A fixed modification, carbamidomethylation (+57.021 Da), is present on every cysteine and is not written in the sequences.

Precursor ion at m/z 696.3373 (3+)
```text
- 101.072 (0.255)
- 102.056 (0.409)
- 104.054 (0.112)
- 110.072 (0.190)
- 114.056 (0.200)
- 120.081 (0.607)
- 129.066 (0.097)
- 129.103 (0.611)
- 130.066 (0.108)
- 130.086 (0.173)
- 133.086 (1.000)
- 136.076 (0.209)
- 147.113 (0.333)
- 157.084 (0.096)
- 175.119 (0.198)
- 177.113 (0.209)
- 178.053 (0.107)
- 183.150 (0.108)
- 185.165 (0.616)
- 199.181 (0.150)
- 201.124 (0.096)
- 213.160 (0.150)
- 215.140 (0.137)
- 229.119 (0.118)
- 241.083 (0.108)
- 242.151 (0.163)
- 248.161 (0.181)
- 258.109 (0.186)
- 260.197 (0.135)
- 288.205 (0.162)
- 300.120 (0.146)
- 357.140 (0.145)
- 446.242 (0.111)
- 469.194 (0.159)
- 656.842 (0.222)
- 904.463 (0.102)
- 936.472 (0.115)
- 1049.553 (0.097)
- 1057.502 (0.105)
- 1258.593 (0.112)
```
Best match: VLQELDMSDFEEQFKTK
Certainty: probable, 90%
Modifications: none
Calculated mass: 2085.9929 Da
Share of listed intensity explained: 42%
Backbone bonds with an ion: 4 of 16
Taxon: Homo sapiens
Interpreted peaks:
- 101.07: immonium Q
- 102.06: immonium E
- 104.05: immonium M
- 120.08: immonium F
- 129.10: y1-H2O
- 130.09: y1-NH3
- 147.11: y1
- 185.17: a2
- 213.16: b2
- 248.16: y2
- 1258.59: y10

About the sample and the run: Source species: Homo sapiens. Sample details: material: peripheral blood mononuclear cells; treatment: untreated control; extract: cytoplasmic proteins; method: LC-MS/MS, Q Exactive. Digestion protease: trypsin. Dissociation method: HCD.